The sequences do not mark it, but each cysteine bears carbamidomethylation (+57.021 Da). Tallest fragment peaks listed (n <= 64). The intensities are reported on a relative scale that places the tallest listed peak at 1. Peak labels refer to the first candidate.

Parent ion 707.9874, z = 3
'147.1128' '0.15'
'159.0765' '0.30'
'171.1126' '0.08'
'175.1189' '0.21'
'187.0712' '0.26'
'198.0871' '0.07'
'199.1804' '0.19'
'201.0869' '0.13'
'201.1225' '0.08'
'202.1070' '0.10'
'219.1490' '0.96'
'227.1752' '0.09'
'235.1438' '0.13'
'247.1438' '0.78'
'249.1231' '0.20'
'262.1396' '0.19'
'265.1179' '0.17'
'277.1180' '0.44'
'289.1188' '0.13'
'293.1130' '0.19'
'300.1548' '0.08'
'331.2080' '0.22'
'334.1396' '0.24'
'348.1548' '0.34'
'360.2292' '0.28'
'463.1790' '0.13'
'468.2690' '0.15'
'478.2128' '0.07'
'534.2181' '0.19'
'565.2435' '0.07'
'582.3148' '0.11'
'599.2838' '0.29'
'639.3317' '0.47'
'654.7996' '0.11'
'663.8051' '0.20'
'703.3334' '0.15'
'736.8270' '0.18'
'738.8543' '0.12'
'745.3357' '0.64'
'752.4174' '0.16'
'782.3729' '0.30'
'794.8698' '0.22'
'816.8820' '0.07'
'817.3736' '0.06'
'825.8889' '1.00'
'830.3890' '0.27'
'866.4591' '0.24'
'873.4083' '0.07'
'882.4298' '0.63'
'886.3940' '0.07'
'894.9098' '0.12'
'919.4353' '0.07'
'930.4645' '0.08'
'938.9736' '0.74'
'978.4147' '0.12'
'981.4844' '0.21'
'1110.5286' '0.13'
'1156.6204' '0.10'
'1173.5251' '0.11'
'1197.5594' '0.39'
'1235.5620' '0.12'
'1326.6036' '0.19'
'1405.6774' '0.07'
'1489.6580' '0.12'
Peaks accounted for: a2 (159.0765); int. AV (171.1126); y1 (175.1189); b2 (187.0712); int. EA (201.0869); int. FE-CO (249.1231); int. YE-CO (265.1179); int. FE (277.1180); int. YE (293.1130); int. EAV (300.1548); y3 (331.2080); b3 (334.1396); int. AFE (348.1548); b4 (463.1790); y4 (468.2690); b5 (534.2181); y5 (582.3148); y11^2 (599.2838); y6 (639.3317); y12-H2O^2 (654.7996); y12^2 (663.8051); y13-NH3^2 (736.8270); y13^2 (745.3357); y7 (752.4174); y14^2 (794.8698); y15^2 (830.3890); y8 (866.4591); y16-NH3^2 (886.3940); y16^2 (894.9098); y9 (981.4844); y10 (1110.5286); y11 (1197.5594); y12 (1326.6036); y13 (1489.6580)
Ranking:
- DAFEAVYESEDNLGNHGVR, probability 99%
Molecular formula: C90H132N26O34 | From protein: 3-ketoacyl-CoA synthase (FAE, D8LTR7) | Measured neutral mass: 2120.940 Da | Residues whose order the peaks leave open: D1-A2, G17-V18

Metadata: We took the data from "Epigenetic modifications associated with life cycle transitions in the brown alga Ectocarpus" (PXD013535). Sample origin: Ectocarpus siliculosus. The sample: strain: Ec32; material: histones from isolated nuclei; extract: acid-extracted histones, SDS-PAGE gel band, protease digest. Proteolytic enzyme: trypsin. The fragmentation method was HCD, and the measurements were made on Q Exactive HF-X.